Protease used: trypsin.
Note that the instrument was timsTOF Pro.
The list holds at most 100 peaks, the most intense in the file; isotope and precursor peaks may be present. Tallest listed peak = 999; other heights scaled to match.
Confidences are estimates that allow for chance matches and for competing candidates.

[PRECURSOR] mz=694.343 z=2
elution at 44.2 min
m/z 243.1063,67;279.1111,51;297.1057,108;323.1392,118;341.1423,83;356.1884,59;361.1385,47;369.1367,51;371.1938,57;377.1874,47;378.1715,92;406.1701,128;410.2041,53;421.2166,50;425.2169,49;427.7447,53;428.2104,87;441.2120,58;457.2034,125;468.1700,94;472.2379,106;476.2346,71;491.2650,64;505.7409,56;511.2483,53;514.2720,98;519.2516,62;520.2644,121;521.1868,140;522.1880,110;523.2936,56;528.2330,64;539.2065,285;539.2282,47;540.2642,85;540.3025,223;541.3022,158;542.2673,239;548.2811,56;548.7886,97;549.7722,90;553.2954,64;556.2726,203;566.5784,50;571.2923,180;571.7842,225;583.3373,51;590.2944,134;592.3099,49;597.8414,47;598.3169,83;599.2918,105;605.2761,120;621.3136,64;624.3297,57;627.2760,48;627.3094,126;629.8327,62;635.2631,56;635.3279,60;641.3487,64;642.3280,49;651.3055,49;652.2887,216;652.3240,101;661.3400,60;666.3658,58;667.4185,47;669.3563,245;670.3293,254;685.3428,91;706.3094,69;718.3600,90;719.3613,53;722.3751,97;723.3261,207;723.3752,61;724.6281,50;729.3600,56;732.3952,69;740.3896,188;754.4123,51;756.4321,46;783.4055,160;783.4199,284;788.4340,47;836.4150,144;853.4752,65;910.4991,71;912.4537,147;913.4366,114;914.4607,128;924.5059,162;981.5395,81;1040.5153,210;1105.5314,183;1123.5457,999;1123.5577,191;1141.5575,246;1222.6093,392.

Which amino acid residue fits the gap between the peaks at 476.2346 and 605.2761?
Difference 129.0415, in line with glutamate (E) (residue mass 129.0426).

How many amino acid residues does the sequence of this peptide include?
Number of residues: 13.

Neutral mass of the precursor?
1386.671 Da. Working: subtract the proton mass 1.00728 from the m/z, then multiply by 2.

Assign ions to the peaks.
476.23	y4
605.28	y5
718.36	y6
542.27	b5
599.29	b6
670.33	b7
783.42	b8
912.45	b9
1040.52	b10
1141.56	b11
377.19	b4-H2O
652.32	b7-H2O
1123.56	b11-H2O
1222.61	b12-H2O
514.27	a5
685.34	parent-H2O^2+
371.19	int(IEQ)
472.24	int(IEQT)
719.36	y6 isotope

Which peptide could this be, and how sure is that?
GHSIFGAIEQTVE
Estimated probability: 99%

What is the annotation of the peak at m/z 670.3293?
The signal at m/z 670.3293 is annotated b7: the first 7 residues (GHSIFGA), charge 1+.

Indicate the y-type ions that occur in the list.
y4, y5 and y6.

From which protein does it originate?
Fumarylacetoacetase superfamily protein (CCNA_02614, A0A0H3CB03), residues 321 to 333.